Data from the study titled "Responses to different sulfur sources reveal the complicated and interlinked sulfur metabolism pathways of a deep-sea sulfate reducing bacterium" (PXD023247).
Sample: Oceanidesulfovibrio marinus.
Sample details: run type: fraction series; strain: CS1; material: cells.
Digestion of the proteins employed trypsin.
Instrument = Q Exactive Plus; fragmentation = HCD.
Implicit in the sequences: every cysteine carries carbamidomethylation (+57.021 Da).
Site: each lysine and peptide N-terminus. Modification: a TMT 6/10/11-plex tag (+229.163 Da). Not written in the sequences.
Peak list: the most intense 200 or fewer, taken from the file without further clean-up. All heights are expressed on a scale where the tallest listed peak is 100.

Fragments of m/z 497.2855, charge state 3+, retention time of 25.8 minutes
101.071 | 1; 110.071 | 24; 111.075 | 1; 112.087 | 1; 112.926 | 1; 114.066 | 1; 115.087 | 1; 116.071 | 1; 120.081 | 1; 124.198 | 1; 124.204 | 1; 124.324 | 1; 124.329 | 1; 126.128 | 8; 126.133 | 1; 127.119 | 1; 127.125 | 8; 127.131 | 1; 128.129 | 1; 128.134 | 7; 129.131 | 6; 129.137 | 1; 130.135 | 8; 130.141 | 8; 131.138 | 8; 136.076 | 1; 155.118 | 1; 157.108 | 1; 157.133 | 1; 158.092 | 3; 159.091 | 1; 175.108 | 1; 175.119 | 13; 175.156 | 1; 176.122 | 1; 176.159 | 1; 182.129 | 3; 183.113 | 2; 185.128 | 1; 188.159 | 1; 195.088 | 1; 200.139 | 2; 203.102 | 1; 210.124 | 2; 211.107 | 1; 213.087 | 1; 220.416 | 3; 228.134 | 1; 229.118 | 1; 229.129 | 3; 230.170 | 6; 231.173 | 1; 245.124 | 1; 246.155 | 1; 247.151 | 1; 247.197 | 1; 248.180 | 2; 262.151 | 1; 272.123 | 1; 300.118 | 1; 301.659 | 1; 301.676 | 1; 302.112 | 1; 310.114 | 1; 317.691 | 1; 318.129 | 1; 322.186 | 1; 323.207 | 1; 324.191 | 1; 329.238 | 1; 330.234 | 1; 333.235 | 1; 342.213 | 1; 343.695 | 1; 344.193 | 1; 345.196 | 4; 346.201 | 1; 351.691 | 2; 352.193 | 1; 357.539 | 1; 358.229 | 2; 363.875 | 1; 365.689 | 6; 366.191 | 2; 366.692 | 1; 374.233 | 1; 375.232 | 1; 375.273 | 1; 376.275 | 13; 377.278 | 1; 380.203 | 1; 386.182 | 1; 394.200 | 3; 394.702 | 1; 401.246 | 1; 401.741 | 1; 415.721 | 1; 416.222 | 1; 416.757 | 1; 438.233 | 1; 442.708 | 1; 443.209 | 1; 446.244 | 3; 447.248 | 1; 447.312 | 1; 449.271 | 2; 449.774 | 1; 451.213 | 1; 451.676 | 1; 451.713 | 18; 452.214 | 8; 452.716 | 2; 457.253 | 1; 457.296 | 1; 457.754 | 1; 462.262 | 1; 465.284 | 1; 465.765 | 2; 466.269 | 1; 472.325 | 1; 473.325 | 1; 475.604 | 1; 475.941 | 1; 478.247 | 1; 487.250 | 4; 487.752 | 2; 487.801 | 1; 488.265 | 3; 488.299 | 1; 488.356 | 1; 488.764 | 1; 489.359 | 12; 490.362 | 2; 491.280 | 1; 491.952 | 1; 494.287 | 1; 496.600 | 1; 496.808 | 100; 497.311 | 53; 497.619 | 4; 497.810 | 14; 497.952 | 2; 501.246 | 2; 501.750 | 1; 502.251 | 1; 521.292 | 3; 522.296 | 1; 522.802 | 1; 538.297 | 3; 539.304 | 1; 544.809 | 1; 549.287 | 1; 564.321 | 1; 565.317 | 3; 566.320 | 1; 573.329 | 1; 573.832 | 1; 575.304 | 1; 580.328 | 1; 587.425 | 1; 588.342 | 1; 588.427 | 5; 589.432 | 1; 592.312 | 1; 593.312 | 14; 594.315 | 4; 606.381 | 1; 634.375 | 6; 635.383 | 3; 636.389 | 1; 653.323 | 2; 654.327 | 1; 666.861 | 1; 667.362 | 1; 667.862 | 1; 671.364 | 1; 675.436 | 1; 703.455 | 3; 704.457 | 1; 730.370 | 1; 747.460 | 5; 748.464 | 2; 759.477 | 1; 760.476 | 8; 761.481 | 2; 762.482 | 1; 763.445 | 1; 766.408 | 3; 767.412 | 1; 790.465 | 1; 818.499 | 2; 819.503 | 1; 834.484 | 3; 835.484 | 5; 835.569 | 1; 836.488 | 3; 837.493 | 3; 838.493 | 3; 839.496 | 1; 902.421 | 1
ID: N[+0.9840]TFHGDVIK
P(correct): 0.99
Chemical formula: C62[13C]8H110N14[15N]2O19
Explained intensity: 41%
Cleavages seen: 8 of 8
From protein: Molybdenum-pterin-binding protein (DQK91_11315, A0A6P1ZGM8)
Species: Oceanidesulfovibrio marinus
Measured neutral mass: 1488.835 Da
Residues the ladder does not order: none
Explained peaks: 110.071 Imm-H, 111.075 Imm-H+i, 120.081 Imm-F, 126.128 tag reporter, 126.133 tag reporter, 127.119 tag reporter, 127.125 tag reporter, 127.131 tag reporter, 128.129 tag reporter, 128.134 tag reporter, 129.131 tag reporter, 129.137 tag reporter, 130.135 tag reporter, 130.141 tag reporter, 131.138 tag reporter, 195.088 internal HG, 230.170 intact tag, 231.173 intact tag+i, 272.123 internal GDV, 310.114 internal HGD, 345.196 b1, 346.201 b1+i, 365.689 b4(2+), 366.191 b4(2+)+i, 366.692 b4(2+)+2i, 376.275 y1, 377.278 y1+i, 386.182 internal TFH, 394.200 b5(2+), 394.702 b5(2+)+i, 442.708 b6-H2O(2+), 443.209 b6-H2O(2+)+i, 446.244 b2, 447.248 b2+i, 449.271 y6(2+), 449.774 y6(2+)+i, 451.713 b6(2+), 452.214 b6(2+)+i, 452.716 b6(2+)+2i, 489.359 y2, 490.362 y2+i, 491.280 prec-H2O(3+), 501.246 b7(2+), 501.750 b7(2+)+i, 502.251 b7(2+)+2i, 564.321 y8-H2O(2+), 565.317 a3, 566.320 a3+i, 573.329 y8(2+), 573.832 y8(2+)+i, 575.304 b3-H2O, 588.427 y3, 589.432 y3+i, 593.312 b3, 594.315 b3+i, 703.455 y4, 704.457 y4+i, 730.370 b4, 760.476 y5, 761.481 y5+i, 762.482 y5+2i, 902.421 b6